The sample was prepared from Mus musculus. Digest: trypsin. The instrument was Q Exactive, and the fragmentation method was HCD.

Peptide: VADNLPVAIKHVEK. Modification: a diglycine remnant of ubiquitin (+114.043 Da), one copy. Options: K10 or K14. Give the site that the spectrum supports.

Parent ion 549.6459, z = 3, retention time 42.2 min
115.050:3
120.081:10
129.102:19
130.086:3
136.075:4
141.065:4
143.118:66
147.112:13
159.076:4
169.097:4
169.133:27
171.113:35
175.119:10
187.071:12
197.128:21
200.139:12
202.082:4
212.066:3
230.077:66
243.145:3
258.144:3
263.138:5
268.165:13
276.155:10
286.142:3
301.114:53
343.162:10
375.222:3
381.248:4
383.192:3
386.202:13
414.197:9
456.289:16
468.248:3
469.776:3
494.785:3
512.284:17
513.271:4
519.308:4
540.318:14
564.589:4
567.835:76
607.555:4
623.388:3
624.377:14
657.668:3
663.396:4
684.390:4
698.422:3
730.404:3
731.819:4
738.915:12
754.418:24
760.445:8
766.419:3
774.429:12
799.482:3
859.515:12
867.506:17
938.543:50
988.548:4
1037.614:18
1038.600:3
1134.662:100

The ions y1+ at 147.112, y2+ at 276.155 and y4+ at 512.284 fit K10 and not K14. site: K10 | peptide: VADNLPVAIK(+114.04)HVEK.

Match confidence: 99%
Peak labels:
ion	m/z
y1-H2O+	129.10
y1-NH3+	130.09
a2+	143.12
y1+	147.11
int(AD-CO)	159.08
int(PV-CO)	169.13
b2+	171.11
int(AD)	187.07
int(PV)	197.13
int(DN-CO)	202.08
int(DN)	230.08
a3+	258.14
int(PVA)	268.17
y2+	276.16
b3+	286.14
int(ADN)	301.11
int(DNL)	343.16
y3+	375.22
int(LPVA)	381.25
int(ADNL)	414.20
y7++	469.78
y4+	512.28
b5+	513.27
y8++	519.31
y9++	567.84
int(PVAIK(+114.04))	623.39
y10++	624.38
y12-NH3++	730.40
y12++	738.92
y5+	754.42
int(PVAIK(+114.04)H)	760.45
y13++	774.43
y6+	867.51
y7+	938.54
y8+	1037.61
y9+	1134.66